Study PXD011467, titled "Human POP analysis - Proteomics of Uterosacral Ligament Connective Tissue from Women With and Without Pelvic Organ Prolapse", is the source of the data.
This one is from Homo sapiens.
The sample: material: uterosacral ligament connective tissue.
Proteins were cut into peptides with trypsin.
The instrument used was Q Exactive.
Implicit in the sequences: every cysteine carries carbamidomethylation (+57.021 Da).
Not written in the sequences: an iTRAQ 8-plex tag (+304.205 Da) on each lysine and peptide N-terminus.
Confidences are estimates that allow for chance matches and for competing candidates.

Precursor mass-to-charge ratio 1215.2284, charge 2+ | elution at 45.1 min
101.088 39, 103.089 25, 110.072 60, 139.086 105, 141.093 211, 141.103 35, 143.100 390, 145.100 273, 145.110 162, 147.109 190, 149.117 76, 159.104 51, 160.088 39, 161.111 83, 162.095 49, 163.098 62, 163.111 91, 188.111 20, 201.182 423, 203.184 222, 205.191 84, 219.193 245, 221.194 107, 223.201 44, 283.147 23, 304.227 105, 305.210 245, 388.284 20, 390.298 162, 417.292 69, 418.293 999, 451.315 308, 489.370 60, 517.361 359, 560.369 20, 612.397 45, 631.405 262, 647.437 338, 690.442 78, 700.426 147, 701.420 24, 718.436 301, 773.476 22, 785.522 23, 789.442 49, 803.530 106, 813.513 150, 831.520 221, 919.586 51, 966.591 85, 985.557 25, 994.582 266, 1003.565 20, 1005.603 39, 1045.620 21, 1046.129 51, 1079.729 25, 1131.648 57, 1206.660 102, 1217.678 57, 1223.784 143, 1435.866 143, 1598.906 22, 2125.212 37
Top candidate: LVNSLYPDGSKPVK
Confidence: confident
Theoretical neutral mass: 2428.4458 Da
Precursor mass error: -1.5 ppm
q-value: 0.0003
From protein: Transgelin (TAGLN, Q01995)
Residues: 65-78
Stretches of unproven order: P7-D8, G9-S10, P12-V13
Fragment assignments: 418.293 is b1 | 517.361 is b2 | 647.437 is y3 | 451.315 is y1 | 718.436 is b4 | 994.582 is b6 | 631.405 is b3 | 305.210 is cleaved tag | 831.520 is b5 | 390.298 is a1 | 813.513 is b5-H2O | 700.426 is b4-H2O | 1223.784 is y6 | 1435.866 is y8 | 803.530 is a5 | 1206.660 is b8 | 966.591 is a6 | 690.442 is a4 | 489.370 is a2 | 789.442 is internal PDGSK | 1079.729 is y4